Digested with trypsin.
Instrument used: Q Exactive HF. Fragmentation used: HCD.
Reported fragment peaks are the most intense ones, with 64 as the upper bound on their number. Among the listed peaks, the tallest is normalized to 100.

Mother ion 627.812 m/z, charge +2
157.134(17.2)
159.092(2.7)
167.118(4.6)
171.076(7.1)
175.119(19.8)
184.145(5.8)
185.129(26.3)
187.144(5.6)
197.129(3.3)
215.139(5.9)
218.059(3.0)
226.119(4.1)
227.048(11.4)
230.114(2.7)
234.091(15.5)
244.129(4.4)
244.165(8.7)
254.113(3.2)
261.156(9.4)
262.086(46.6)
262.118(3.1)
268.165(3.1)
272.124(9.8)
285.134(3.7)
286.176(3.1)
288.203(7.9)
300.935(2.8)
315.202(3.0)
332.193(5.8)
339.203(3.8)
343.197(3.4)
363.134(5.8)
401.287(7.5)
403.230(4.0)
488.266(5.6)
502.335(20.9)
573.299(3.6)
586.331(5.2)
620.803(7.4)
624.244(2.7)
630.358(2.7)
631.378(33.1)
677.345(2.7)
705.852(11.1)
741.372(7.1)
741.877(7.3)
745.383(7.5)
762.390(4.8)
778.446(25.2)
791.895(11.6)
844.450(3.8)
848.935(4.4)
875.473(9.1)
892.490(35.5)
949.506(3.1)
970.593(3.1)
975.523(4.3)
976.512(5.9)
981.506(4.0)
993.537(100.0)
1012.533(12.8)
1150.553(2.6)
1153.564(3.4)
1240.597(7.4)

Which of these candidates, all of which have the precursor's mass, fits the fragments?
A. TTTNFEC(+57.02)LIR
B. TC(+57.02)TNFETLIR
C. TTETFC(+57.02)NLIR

Option B. Ion matches (b and y): 4 for A, 12 for B and 4 for C.

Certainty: 0.99
Ions assigned: y1 at 175.119; internal TL-CO at 187.144; internal TL-H2O at 197.129; internal TL at 215.139; a2 at 234.091; b2 at 262.086; internal NF at 262.118; y2 at 288.203; b3 at 363.134; y3 at 401.287; y8-H2O++ at 488.266; y4 at 502.335; b5 at 624.244; y5 at 631.378; y6 at 778.446; y7 at 892.490; y8-H2O at 975.523; y8-NH3 at 976.512; y8 at 993.537; y9 at 1153.564
Probable co-eluting peptide: IAITAGIGSDHVDLNAANK (3+, m/z 627.33): b2 at 185.129; y2 at 261.156; y3 at 332.193; y4 at 403.230; y6 at 630.358; y7 at 745.383; y8 at 844.450; y9 at 981.506; y12 at 1240.597